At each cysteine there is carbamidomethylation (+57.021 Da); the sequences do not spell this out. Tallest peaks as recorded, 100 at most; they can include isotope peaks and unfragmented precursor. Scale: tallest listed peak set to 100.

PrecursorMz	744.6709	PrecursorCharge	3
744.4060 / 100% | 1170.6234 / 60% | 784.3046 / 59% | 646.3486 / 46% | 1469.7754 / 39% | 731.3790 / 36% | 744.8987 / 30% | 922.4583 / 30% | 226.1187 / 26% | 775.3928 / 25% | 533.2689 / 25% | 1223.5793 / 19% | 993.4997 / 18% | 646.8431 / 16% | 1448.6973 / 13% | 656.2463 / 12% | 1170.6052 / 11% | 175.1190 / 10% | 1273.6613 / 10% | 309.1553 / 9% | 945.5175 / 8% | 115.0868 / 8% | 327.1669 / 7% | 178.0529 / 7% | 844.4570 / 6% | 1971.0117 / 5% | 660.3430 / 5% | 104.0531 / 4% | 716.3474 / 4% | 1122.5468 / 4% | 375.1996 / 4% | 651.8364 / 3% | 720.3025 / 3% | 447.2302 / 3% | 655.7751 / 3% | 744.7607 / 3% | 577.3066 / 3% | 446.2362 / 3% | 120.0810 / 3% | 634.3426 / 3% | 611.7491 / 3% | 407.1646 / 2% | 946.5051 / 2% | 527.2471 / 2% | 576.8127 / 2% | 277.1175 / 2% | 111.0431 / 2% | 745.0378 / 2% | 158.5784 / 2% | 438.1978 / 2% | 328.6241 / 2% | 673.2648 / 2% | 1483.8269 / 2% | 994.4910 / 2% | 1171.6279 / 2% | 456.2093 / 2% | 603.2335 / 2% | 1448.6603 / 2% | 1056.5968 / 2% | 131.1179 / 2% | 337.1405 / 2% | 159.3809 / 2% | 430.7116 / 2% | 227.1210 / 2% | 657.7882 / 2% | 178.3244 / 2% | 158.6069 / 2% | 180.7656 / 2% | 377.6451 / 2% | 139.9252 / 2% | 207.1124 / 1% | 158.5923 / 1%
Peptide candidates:
* M[Oxidation]HENQQPQTEAFELSAAER 99%
PTMs: oxidation on M1; Molecular formula: C92H142N28O35S; Intensity explained: 46%; Backbone bonds with an ion: 12 of 18; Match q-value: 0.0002; Source protein: NADH-quinone oxidoreductase subunit E (nuoE, P0AFD1); Protein positions: 1-19; Neutral mass: 2230.991 Da
Peak labels: M immonium (104.0531); F immonium (120.0810); y1 (175.1190); internal QP (226.1187); internal QP isotope (227.1210); internal FE (277.1175); internal PQT-H2O (309.1553); internal PQT (327.1669); b5++ (328.6241); y3 (375.1996); y4 (446.2362); internal PQTE (456.2093); internal PQTEA (527.2471); y5 (533.2689); b10-NH3++ (611.7491); y6 (646.3486); b11++ (655.7751); b5 (656.2463); y13-NH3++ (716.3474); b12-H2O++ (720.3025); y7 (775.3928); b6 (784.3046); y8 (922.4583); y9 (993.4997); y10 (1122.5468); y11 (1223.5793); y13 (1448.6973)

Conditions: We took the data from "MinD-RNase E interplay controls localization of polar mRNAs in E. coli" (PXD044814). Derived from Escherichia coli. Experimental condition: strain: chi1488 (minicell-producing); material: minicells (cell poles); extract: anti-GFP pull-down of MS2-GFP-bound RNA, on-bead tryptic digest. Protein digestion was performed with trypsin. MS/MS acquired on Q Exactive Plus. Fragments with a clear isotope pattern were recalculated as singly charged ions.